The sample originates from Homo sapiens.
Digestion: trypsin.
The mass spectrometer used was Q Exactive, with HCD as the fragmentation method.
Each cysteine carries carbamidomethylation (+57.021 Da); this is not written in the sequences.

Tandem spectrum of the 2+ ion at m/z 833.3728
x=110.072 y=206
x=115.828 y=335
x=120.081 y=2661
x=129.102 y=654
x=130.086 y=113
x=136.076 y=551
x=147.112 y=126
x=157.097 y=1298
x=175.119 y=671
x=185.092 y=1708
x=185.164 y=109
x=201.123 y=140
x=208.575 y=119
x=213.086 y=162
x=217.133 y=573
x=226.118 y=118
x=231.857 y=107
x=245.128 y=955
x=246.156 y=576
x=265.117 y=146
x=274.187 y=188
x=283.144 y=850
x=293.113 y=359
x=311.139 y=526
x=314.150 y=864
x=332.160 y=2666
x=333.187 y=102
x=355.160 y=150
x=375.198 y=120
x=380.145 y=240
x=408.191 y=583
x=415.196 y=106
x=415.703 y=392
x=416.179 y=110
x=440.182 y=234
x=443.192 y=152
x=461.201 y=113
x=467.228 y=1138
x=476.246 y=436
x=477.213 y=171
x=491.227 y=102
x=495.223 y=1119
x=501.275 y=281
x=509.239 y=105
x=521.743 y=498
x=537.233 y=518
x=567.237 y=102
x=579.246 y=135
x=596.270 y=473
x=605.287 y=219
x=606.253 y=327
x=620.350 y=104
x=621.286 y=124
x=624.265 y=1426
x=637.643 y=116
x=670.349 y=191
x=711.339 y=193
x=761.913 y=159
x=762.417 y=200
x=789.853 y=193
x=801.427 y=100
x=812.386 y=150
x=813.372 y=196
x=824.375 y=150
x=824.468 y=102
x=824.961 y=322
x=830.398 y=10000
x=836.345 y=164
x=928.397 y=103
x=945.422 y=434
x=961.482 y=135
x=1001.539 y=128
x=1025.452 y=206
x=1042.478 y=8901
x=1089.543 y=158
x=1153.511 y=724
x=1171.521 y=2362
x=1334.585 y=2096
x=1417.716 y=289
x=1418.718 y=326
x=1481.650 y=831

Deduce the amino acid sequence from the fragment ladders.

The precursor at m/z 833.3728 with charge 2+ has a neutral mass of 1664.731 Da.

Start at 19.018 (water plus a proton) and follow the y series from the C-terminus:
y1 175.119: +156.101 = R
y2 246.156: +71.037 = A
y3 375.198: +129.042 = E
y4 476.246: +101.048 = T
y5 605.287: +129.041 = E
y7 830.398: +225.111 = a mass that would fit P + Q
y8 945.422: +115.024 = D
y9 1042.478: +97.056 = P
y10 1171.521: +129.043 = E
y11 1334.585: +163.064 = Y
y12 1481.650: +147.065 = F
From the final y ion to the whole peptide (MH+): 184.09 = a mass that would fit P + S

b-ion ladder, read starting at the N-terminus, from a single proton (1.007):
b2 185.092: +184.085 = a mass that would fit P + S
b3 332.160: +147.068 = F
b4 495.223: +163.063 = Y
b5 624.265: +129.042 = E
b7 836.345: +212.080 = a mass that would fit D + P

From these steps alone: [gap 184.085]FYEPD[gap 225.111]ETEAR.

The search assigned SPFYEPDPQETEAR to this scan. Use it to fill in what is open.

SP weighs 184.085, for the gap of 184.085.
PQ weighs 225.111, for the gap of 225.111.
Whole peptide: calculated 1664.732 Da, measured 1664.731.

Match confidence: 99%
Fragment assignments: 175.12 [y1 +R], 246.16 [y2 +A], 375.20 [y3 +E], 476.25 [y4 +T], 605.29 [y5 +E], 830.40 [y7 +PQ], 415.70 [y7²⁺], 945.42 [y8 +D], 1042.48 [y9 +P], 521.74 [y9²⁺], 1171.52 [y10 +E], 1334.59 [y11 +Y], 1481.65 [y12 +F], 789.85 [y13²⁺ +P], 185.09 [b2 +SP], 332.16 [b3 +F], 495.22 [b4 +Y], 624.27 [b5 +E], 836.35 [b7 +PD], 812.39 [y7-H2O], 813.37 [y7-NH3], 928.40 [y8-NH3], 1025.45 [y9-NH3], 1153.51 [y10-H2O], 314.15 [b3-H2O], 477.21 [b4-H2O], 606.25 [b5-H2O], 157.10 [a2], 467.23 [a4], 596.27 [a5], 213.09 [internal PD], 217.13 [internal PF-CO], 226.12 [internal PQ], 245.13 [internal PF], 265.12 [internal YE-CO], 283.14 [internal FY-CO], 293.11 [internal YE], 311.14 [internal FY], 355.16 [internal PQE], 408.19 [internal PFY], 440.18 [internal FYE], 537.23 [internal PFYE], 567.24 [internal PDPQE], 120.08 [immonium F], 136.08 [immonium Y]